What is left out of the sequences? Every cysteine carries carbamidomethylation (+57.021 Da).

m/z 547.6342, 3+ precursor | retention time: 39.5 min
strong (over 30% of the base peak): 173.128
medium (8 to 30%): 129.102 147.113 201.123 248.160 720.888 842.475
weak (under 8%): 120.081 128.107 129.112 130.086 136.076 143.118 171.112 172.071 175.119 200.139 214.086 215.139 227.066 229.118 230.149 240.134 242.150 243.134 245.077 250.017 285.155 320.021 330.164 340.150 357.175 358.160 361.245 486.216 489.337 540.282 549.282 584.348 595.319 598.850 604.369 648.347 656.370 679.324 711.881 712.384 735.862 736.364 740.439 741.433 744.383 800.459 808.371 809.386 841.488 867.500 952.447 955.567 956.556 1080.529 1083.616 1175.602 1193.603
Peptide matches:
#1 SLEDLQLTHN[Deamidated]KITK (0.98)
Molecular formula: C71H121N19O25; Calculated monoisotopic mass: 1639.8781 Da; Precursor error: +1.6 ppm; Intensity explained: 69%; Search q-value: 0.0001; Protein: Lumican (LUM, P51884); Measured neutral mass: 1639.881 Da; Order not fixed by the main ion series: S1-L2
Ions assigned:
| m/z | ion |
|---|---|
| 129.102 | y1-18 |
| 130.086 | y1-17 |
| 147.113 | y1 |
| 173.128 | a2 |
| 201.123 | b2 |
| 215.139 | int(LT) |
| 227.066 | int(ED-18) |
| 229.118 | int(DL) |
| 230.149 | y2-18 |
| 242.150 | int(LQ) |
| 243.134 | int(LE) |
| 245.077 | int(ED) |
| 248.160 | y2 |
| 330.164 | b3 |
| 340.150 | int(LED-18) |
| 357.175 | int(DLQ) |
| 358.160 | int(LED) |
| 361.245 | y3 |
| 486.216 | int(EDLQ) |
| 489.337 | y4 |
| 598.850 | y10(2+) |
| 604.369 | y5 |
| 656.370 | y11(2+) |
| 711.881 | y12-18(2+) |
| 712.384 | y12-17(2+) |
| 720.888 | y12(2+) |
| 741.433 | y6 |
| 842.475 | y7 |
| 955.567 | y8 |
| 1083.616 | y9 |

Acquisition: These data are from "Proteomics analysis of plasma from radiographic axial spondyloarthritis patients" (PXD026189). The origin of the sample is Homo sapiens. Digestion was done with trypsin. Acquired on Q Exactive HF.